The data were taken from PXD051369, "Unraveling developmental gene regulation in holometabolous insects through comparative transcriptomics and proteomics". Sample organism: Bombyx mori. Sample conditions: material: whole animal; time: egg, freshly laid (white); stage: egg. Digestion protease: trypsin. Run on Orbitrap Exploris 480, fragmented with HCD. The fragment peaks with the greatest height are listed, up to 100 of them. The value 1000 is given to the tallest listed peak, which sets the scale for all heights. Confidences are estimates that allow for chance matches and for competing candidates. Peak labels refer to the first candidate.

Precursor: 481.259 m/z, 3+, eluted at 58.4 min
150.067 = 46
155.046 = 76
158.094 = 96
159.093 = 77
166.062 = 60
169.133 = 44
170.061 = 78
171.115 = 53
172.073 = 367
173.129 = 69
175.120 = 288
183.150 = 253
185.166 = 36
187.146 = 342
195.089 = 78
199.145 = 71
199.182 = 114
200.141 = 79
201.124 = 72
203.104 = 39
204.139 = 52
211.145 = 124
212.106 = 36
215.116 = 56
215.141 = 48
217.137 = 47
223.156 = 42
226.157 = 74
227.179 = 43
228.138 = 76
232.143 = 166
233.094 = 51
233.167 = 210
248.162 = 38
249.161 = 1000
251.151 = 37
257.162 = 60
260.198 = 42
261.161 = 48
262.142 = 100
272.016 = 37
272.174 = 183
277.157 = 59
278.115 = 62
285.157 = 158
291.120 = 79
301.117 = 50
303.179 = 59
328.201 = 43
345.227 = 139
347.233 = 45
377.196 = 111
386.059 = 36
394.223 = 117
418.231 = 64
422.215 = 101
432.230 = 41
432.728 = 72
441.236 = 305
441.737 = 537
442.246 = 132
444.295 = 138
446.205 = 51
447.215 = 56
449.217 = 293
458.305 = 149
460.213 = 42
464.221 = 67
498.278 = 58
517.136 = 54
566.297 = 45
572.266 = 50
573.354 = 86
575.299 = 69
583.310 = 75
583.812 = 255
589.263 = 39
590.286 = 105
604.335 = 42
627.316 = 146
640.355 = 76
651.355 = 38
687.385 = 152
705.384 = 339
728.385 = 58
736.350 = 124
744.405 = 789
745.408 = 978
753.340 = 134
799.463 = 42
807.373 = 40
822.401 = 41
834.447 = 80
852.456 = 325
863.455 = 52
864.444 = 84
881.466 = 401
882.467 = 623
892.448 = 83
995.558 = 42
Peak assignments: 175.120 y1 | 232.143 y2 | 345.227 y3 | 444.295 y4 | 687.385 y6 | 744.405 y7 | 881.466 y8 | 441.236 y8++ | 583.310 y11++ | 277.157 b2 | 158.094 y1-NH3 | 215.116 y2-NH3 | 328.201 y3-NH3 | 863.455 y8-H2O | 864.444 y8-NH3 | 432.230 y8-H2O++ | 249.161 a2 | 285.157 internal IGN | 301.117 internal GNE | 422.215 internal GNIH
Candidate sequences: {"YIGNIHGNEVLGR": "almost certain, 99%"}
Theoretical neutral mass: 1440.7474 Da; Share of listed intensity explained: 31%; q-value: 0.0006; Protein match: Peptidase M14 domain-containing protein (101740426, A0A8R2R947); Species: Bombyx mori; Precursor neutral mass: 1440.755 Da; Order not shown by the fragments: Y1-I2, G3-I5, N8-E9